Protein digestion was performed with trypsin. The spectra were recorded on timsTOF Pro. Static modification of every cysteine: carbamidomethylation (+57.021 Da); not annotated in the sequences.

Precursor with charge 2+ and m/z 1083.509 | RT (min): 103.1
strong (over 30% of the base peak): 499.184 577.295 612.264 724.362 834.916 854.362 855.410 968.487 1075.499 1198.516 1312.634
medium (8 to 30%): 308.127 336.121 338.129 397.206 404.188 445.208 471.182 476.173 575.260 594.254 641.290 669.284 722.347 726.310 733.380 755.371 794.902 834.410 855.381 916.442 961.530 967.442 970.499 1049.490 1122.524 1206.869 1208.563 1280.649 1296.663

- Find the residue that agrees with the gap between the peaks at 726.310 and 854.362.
  The gap comes to 128.052. The residue that fits is glutamine (Q), residue mass 128.059.

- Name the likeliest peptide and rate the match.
  1) DGYYIGGQCAIIMFDVTSR - confident, 99%

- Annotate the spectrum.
  308.127 -> a3, 336.121 -> b3, 499.184 -> b4, 577.295 -> y5, 594.254 -> b5-H2O, 612.264 -> b5, 641.290 -> a6, 669.284 -> b6, 724.362 -> y6, 726.310 -> b7, 834.410 -> y15++, 834.916 -> y15++ isotope, 854.362 -> b8, 855.410 -> y7, 968.487 -> y8, 1198.516 -> b11, 1312.634 -> y11

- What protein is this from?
  SNF-related serine/threonine-protein kinase (EDS130_LOCUS25699, A0A814WUX8, Adineta ricciae), residues 940 to 958 (other genes whose proteins hold it: 4).

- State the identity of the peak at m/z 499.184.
  The ion b4 gives the peak at m/z 499.184; it corresponds to the first 4 residues (DGYY), charge 1+.